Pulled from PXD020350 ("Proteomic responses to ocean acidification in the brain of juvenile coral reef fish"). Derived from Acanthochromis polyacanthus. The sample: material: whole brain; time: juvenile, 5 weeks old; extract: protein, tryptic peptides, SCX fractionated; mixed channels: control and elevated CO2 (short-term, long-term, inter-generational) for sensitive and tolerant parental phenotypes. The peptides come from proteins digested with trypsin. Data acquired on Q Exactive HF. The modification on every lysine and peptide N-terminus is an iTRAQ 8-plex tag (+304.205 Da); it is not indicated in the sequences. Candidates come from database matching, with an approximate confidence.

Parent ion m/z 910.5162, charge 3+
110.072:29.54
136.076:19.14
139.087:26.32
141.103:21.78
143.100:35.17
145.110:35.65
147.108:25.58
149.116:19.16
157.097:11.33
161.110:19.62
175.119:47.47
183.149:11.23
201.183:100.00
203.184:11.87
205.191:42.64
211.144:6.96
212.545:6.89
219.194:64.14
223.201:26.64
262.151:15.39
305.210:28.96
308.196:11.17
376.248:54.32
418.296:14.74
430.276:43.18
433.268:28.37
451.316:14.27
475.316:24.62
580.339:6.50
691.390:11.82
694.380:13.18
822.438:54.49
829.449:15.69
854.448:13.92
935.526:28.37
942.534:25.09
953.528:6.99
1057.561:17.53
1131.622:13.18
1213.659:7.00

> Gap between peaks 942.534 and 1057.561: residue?
gap=115.027; residue=aspartate (D); residue mass=115.027

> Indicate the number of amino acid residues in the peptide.
Number of residues: 20.

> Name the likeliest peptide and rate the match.
AVSEYVSSIKDLGNLDAIAR
Reliability: near certain

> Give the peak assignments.
376.248 b1+, 175.119 y1+, 430.276 y4+, 305.210 intact tag, 942.534 y9+, 475.316 b2+, 136.076 immonium Y, 1057.561 y10+, 829.449 y8+, 854.448 b5+, 691.390 b4+, 953.528 b6+

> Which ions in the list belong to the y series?
y1, y4, y8, y9 and y10.